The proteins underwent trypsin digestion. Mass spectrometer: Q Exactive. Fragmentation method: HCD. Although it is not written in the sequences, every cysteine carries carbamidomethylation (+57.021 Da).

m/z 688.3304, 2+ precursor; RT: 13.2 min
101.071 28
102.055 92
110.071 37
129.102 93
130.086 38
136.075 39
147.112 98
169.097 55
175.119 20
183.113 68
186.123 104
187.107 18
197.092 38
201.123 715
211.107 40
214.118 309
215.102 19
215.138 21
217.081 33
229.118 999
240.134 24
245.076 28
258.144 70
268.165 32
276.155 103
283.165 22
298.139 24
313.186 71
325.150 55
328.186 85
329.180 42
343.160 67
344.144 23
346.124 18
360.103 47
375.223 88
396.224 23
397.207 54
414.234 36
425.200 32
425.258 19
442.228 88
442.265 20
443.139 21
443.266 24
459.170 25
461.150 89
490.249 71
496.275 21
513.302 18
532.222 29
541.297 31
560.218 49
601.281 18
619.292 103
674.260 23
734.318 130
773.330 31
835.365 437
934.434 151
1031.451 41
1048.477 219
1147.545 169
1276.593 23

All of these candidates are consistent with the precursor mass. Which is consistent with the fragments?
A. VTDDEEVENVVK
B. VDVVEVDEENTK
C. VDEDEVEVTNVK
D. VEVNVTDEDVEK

Select D (VEVNVTDEDVEK). Matches among the b and y ions: 4 for A, 3 for B, 5 for C and 15 for D.

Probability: 0.99
Interpreted peaks: {"b2": 229.118, "a2": 201.123, "y7": 835.365, "int VN": 214.118, "y9": 1048.477, "y10": 1147.545, "y8": 934.434, "y6": 734.318, "int VN-CO": 186.123, "y5": 619.292, "y2": 276.155, "y1": 147.112, "y1-H2O": 129.102, "imm(E)": 102.055, "int TDED": 461.150, "y3": 375.223, "b4": 442.228, "b3": 328.186, "y4": 490.249, "int VNV": 313.186, "y2-H2O": 258.144, "int EVN": 343.160, "int EVN-H2O": 325.150, "int DED": 360.103, "y9-NH3": 1031.451, "b2-H2O": 211.107, "y1-NH3": 130.086, "a4": 414.234, "int TD": 217.081, "b4-NH3": 425.200, "b5": 541.297, "int DE": 245.076, "int DEDV": 459.170, "int EDV": 344.144, "y11": 1276.593, "int DV": 215.102, "int TDE": 346.124, "int DV-CO": 187.107, "a5": 513.302, "y5-H2O": 601.281}